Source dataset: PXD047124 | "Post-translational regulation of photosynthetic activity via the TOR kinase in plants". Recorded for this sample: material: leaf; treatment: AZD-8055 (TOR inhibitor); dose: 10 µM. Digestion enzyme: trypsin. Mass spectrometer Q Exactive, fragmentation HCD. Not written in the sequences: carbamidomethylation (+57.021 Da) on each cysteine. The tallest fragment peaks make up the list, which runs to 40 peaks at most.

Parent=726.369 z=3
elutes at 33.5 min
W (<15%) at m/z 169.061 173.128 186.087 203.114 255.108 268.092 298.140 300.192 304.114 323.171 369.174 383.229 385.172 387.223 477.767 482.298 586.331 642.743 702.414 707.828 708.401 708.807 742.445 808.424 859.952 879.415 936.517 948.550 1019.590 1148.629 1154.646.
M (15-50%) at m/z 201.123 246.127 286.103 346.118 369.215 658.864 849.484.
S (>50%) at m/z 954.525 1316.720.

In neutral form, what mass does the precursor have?
Evaluating 3 × (m/z − 1.00728) gives 2176.085 Da.

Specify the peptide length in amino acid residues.
A total of 20 residues.

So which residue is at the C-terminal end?
Residue: lysine (K).

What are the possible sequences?
ANCIDSTVPAEAVFAQEVKK (prob. 99%)

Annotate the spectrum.
* 702.414 = y6
* 849.484 = y7
* 948.550 = y8
* 1019.590 = y9
* 1148.629 = y10
* 1316.720 = y12
* 658.864 = y12^2
* 708.401 = y13^2
* 859.952 = y16^2
* 186.087 = b2
* 346.118 = b3
* 169.061 = b2-NH3
* 286.103 = internal-DST-H2O
* 298.140 = internal-PAE
* 304.114 = internal-DST
* 369.174 = internal-PAEA
* 369.215 = internal-TVPA

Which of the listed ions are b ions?
b2 and b3.

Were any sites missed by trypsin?
The number of missed sites is 1: after K19.

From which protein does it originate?
Mediator of RNA polymerase II transcription subunit 36a-like (LOC104225275, A0A1U7W5N2, Nicotiana sylvestris), residues 257 to 276; it is shared, with other genes numbering 2.

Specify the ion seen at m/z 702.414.
The ion at m/z 702.414 is y6, corresponding to the last 6 residues (AQEVKK), charge 1+.